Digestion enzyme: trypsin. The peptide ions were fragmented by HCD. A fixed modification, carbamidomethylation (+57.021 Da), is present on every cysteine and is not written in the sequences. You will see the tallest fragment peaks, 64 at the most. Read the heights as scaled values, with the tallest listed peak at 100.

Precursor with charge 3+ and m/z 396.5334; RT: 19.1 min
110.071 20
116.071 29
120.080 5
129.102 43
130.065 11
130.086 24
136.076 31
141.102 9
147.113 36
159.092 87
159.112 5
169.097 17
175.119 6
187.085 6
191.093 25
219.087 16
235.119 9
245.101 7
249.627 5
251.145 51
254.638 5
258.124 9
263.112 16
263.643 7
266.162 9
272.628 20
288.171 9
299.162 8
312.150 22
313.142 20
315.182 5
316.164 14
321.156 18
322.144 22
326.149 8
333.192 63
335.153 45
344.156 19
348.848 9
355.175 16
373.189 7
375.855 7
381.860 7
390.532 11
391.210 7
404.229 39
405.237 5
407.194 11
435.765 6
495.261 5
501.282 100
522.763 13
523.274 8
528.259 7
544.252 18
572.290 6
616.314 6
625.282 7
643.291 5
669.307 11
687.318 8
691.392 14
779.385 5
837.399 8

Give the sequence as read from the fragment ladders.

In neutral form, the 3+ precursor at m/z 396.5334 has a mass of 1186.578 Da.

y series (read from the C-terminus; start 19.018, water plus a proton):
y1 147.113: +128.095 = K
y2 333.192: +186.079 = W
y3 404.229: +71.037 = A
y4 501.282: +97.053 = P
y5 616.314: +115.032 = D
y6 779.385: +163.071 = Y
From the last y ion to the whole peptide (MH+): 408.20 = residues not identified by this step

b ions in order from the N-terminus, measured from a proton (1.007):
b? 572.290: +571.283 = residues not identified by this step
b? 687.318: +115.028 = D

Partial sequence: <gap 408.20>YDPAWK.

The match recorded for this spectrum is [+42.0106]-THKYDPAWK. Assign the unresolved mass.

- [+42.0106]-THK: calculated 408.212, observed 408.20
Its calculated mass is 1186.577 Da, and the precursor gives 1186.578.

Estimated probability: 0.99
Fragment assignments: 110.071 imm H, 116.071 a1, 129.102 y1-H2O, 130.086 y1-NH3, 136.076 imm Y, 141.102 PA-CO internal, 147.113 y1, 159.092 imm W, 169.097 PA internal, 251.145 y4²⁺, 258.124 AW internal, 263.112 b2-H2O, 266.162 HK internal, 315.182 y2-H2O, 316.164 y2-NH3, 333.192 y2, 335.153 b5-H2O²⁺, 344.156 b5²⁺, 348.848 y8³⁺, 355.175 PAW internal, 390.532 precursor-H2O³⁺, 391.210 b3-H2O, 404.229 y3, 407.194 KYD internal, 501.282 y4, 522.763 y8²⁺, 544.252 HKYD internal, 572.290 b4, 616.314 y5, 669.307 b5-H2O, 687.318 b5, 779.385 y6, 837.399 b7-H2O